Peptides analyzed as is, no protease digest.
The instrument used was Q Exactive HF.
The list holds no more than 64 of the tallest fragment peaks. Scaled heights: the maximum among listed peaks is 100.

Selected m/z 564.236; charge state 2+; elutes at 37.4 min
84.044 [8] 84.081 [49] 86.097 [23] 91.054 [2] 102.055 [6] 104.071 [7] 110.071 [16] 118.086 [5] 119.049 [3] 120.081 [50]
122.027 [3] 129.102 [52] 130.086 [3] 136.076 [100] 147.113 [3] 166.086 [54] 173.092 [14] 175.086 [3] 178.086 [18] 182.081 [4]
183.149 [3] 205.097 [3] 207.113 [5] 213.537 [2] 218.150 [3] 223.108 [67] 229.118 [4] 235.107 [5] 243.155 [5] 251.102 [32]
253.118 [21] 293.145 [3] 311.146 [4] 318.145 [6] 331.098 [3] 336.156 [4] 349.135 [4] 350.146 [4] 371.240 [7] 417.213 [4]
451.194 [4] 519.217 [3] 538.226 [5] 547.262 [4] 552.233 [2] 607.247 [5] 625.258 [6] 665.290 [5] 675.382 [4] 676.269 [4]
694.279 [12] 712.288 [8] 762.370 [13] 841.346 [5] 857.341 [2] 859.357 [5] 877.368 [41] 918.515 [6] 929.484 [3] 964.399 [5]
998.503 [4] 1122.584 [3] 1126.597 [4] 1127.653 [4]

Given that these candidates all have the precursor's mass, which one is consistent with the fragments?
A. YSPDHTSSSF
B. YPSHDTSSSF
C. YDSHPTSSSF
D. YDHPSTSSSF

Select A (YSPDHTSSSF). The matched b and y ions number 6 for A, 3 for B, 3 for C and 3 for D.

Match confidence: 99%
Assignments:
166.086	y(1)+
253.118	y(2)+
665.290	y(6)+
877.368	y(8)+
964.399	y(9)+
251.102	b(2)+
235.107	y(2)-H2O+
859.357	y(8)-H2O+
857.341	b(8)-H2O+
223.108	a(2)+
350.146	int PDH
451.194	int PDHT
538.226	int PDHTS
625.258	int PDHTSS
110.071	immonium H
120.081	immonium F
136.076	immonium Y